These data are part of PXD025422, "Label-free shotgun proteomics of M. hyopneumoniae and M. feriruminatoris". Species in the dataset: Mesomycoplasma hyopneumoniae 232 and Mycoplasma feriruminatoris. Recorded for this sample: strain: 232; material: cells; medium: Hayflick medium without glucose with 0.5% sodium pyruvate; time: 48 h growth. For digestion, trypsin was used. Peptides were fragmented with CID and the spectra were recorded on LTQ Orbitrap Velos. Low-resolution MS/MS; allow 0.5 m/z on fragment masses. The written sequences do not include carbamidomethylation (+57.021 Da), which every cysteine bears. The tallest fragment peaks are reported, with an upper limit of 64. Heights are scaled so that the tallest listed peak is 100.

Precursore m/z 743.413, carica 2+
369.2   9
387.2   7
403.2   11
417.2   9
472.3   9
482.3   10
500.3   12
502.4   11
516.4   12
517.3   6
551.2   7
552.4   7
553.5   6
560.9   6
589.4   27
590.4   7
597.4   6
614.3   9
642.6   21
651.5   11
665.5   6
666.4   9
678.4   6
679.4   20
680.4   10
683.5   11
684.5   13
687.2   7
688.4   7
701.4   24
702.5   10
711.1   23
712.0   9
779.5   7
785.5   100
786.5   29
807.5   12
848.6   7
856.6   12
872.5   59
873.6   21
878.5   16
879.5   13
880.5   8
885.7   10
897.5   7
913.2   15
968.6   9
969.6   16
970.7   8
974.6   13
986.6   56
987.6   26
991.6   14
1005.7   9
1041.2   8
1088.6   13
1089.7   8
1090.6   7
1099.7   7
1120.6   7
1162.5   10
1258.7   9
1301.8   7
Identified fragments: y7 (785.5); y8 (872.5); y9 (986.6); y7 isotope (786.5); y5 (589.4); y9 isotope (987.6); b7 (701.4); y8 isotope (873.6); y9-NH3 (969.6); b5 (500.3); y12 2+ (651.5); y4 (502.4); b7 isotope (702.5); b5-H2O (482.3); b6 (614.3); b4-H2O (369.2); a5 (472.3); y9-H2O (968.6); y9-NH3 isotope (970.7); y12 (1301.8); y6 (688.4); y10 (1099.7); b9 (897.5); y5 isotope (590.4); b4 (387.2); b6-NH3 (597.4)
Suggested sequence: ALSDLNSPVSTIIR (0.90)
Chemical formula: C64H112N18O22
Calculated monoisotopic mass: 1484.8199 Da
Share of listed intensity explained: 56%
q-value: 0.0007
From protein: Cation-transporting P-type ATPase (pacL, Q601U0)
Residues: 128-141
Measured neutral mass: 1484.811 Da
Residues the ladder does not order: A1-L2, S3-D4, T11-R14